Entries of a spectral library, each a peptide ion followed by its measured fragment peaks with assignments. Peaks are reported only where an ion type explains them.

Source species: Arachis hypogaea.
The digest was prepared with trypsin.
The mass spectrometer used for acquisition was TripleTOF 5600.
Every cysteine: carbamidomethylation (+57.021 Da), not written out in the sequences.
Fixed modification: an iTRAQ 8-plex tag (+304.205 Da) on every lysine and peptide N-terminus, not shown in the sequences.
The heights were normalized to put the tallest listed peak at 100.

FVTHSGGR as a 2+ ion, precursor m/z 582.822
158.094 5 y1-17
175.120 15 y1
376.190 5 y4
424.282 3 a1
452.279 17 b1
523.351 2 a2
551.348 7 b2
596.287 3 y6-18
614.295 9 y6
652.390 1 b3
713.367 14 y7
1164.636 100 prec
How sure: confident